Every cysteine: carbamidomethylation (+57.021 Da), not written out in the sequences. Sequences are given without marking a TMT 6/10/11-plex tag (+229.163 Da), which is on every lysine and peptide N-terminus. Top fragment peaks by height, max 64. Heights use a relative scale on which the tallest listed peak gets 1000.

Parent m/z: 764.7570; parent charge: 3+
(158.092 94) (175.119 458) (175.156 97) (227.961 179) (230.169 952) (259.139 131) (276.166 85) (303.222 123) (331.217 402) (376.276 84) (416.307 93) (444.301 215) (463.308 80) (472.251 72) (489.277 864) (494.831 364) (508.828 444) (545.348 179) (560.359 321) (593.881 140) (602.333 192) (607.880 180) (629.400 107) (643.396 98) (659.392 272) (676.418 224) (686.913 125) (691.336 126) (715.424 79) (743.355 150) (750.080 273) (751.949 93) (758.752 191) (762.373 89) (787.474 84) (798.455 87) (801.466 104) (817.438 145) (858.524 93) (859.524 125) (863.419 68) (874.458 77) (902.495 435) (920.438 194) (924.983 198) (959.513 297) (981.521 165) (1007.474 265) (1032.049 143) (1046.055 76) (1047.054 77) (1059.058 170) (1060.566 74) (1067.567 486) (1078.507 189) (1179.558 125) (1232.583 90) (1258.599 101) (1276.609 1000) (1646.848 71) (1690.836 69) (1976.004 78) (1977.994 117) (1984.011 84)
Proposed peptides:
1) TITNKPTASGTASDNVTR | 99%
Molecular formula: C90[13C]8H168N26[15N]2O34 | Calculated mass: 2291.2487 Da | Backbone bonds with an ion: 16 of 17 | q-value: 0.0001 | Protein's organism: Drosophila melanogaster | Residues the ladder does not order: S13-D14
Peak identities:
(158.092 94)[y1-NH3] (175.119 458)[y1] (175.156 97)[unassigned] (227.961 179)[unassigned] (230.169 952)[whole tag] (259.139 131)[y2-NH3] (276.166 85)[y2] (303.222 123)[a1] (331.217 402)[b1] (376.276 84)[unassigned] (416.307 93)[a2] (444.301 215)[b2] (463.308 80)[unassigned] (472.251 72)[y4-NH3] (489.277 864)[y4] (494.831 364)[unassigned] (508.828 444)[b5++] (545.348 179)[b3] (560.359 321)[unassigned] (593.881 140)[unassigned] (602.333 192)[unassigned] (607.880 180)[b7++] (629.400 107)[unassigned] (643.396 98)[b8++] (659.392 272)[b4] (676.418 224)[unassigned] (686.913 125)[b9++] (691.336 126)[y6] (715.424 79)[b10++] (743.355 150)[unassigned] (750.080 273)[unassigned] (751.949 93)[unassigned] (758.752 191)[precursor-H2O+++] (762.373 89)[y7] (787.474 84)[unassigned] (798.455 87)[unassigned] (801.466 104)[b12++] (817.438 145)[y14++] (858.524 93)[unassigned] (859.524 125)[unassigned] (863.419 68)[y8] (874.458 77)[y15++] (902.495 435)[b14++] (920.438 194)[y9] (924.983 198)[y16++] (959.513 297)[b15++] (981.521 165)[y17++] (1007.474 265)[y10] (1032.049 143)[unassigned] (1046.055 76)[unassigned] (1047.054 77)[unassigned] (1059.058 170)[unassigned] (1060.566 74)[unassigned] (1067.567 486)[unassigned] (1078.507 189)[y11] (1179.558 125)[y12] (1232.583 90)[unassigned] (1258.599 101)[y13-H2O] (1276.609 1000)[y13] (1646.848 71)[unassigned] (1690.836 69)[unassigned] (1976.004 78)[unassigned] (1977.994 117)[unassigned] (1984.011 84)[unassigned]

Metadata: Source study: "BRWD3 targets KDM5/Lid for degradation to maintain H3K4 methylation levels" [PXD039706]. Sampled organism(s): Drosophila melanogaster. Recorded for this sample: material: embryos; time: 18-24 h after egg laying; extract: anti-HA immunoprecipitation; mixed conditions: BRWD3-HA IP and Oregon-R control IP, 3 replicates each. The digestion used trypsin. The spectra come from Orbitrap Fusion, and fragmentation was by HCD.